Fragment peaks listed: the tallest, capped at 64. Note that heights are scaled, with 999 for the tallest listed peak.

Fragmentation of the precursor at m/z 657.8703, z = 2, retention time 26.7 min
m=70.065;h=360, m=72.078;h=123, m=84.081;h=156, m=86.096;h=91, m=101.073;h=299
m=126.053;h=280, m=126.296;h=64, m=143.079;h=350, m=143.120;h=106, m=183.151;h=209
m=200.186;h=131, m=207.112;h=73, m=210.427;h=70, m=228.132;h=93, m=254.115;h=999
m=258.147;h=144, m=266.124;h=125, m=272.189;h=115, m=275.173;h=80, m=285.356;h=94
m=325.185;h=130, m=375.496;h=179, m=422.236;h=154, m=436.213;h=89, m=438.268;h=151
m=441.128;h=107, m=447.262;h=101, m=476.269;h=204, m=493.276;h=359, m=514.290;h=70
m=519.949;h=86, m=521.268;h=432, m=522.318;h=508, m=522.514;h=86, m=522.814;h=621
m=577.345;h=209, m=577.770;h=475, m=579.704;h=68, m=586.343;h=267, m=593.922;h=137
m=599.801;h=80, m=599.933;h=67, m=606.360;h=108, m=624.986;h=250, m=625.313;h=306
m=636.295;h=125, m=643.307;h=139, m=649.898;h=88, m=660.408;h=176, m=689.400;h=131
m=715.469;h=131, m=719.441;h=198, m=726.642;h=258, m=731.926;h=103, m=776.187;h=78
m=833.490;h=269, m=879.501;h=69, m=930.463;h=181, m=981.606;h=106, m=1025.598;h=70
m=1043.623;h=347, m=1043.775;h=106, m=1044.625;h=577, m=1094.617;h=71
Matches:
  (ac)-TQPLNLLAFQK, 99%
Elemental formula: C61H99N15O17; Share of listed intensity explained: 40%; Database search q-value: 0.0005; Organism: Equus caballus; Order not fixed by the main ion series: P3-L4, Q10-K11
Peak labels:
70.065	imm(P)
84.081	imm(K-NH3)
86.096	imm(L/I)
254.115	b2-H2O
258.147	y2-NH3
275.173	y2
325.185	PLN internal
422.236	y3
438.268	PLNL internal
493.276	y4
522.318	y9^2
522.814	y9^2 M+1
586.343	y10^2
606.360	y5
719.441	y6
833.490	y7
1043.623	y9

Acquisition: Sampled organism(s): Equus caballus. The sample: material: spermatozoa; method: reversed-phase UHPLC, positive ESI, Q-TOF, auto MS/MS, label-free. Protease: trypsin. Fragmentation technique: CID.